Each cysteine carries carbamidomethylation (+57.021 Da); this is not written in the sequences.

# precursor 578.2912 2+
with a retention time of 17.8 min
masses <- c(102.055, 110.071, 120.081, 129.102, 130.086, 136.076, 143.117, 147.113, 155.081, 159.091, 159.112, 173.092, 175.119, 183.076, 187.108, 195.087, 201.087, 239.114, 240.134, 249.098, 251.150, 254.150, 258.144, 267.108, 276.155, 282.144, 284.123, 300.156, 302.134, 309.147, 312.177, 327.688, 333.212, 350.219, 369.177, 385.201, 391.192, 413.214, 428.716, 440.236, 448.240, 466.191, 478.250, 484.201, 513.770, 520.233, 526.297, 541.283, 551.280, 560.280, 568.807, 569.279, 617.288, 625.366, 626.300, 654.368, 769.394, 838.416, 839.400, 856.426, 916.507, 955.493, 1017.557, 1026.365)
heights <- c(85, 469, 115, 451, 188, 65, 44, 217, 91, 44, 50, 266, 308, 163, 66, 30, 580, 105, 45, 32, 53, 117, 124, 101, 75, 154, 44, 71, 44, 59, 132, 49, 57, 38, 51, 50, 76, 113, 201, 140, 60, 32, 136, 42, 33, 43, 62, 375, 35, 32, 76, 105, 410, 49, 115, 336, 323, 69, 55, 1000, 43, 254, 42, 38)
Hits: {"EAVSDLTQHR": "99%"}
Elemental formula: C47H78N16O18 | Neutral mass: 1154.568 Da | Order not fixed by the main ion series: none
Explained peaks: 102.055 = a1 | 110.071 = immonium H | 159.112 = VS-CO internal | 173.092 = a2 | 175.119 = y1 | 183.076 = b2-H2O | 187.108 = VS internal | 201.087 = b2 | 240.134 = AVS-H2O internal | 258.144 = AVS internal | 282.144 = b3-H2O | 284.123 = VSD-H2O internal | 300.156 = b3 | 302.134 = VSD internal | 312.177 = y2 | 327.688 = y5^2 | 369.177 = b4-H2O | 385.201 = y6^2 | 428.716 = y7^2 | 440.236 = y3 | 478.250 = y8^2 | 484.201 = b5-H2O | 513.770 = y9^2 | 541.283 = y4 | 654.368 = y5 | 769.394 = y6 | 838.416 = y7-H2O | 839.400 = y7-NH3 | 856.426 = y7 | 955.493 = y8
Likely interfering peptide: HTLNQIDSVK, 2+, precursor 577.81. Ions: 147.113 = y1 | 239.114 = b2 | 333.212 = y3 | 448.240 = y4 | 916.507 = y8 | 1017.557 = y9

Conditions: The peptides result from digestion with trypsin. Measurements were performed with Q Exactive HF-X as the instrument.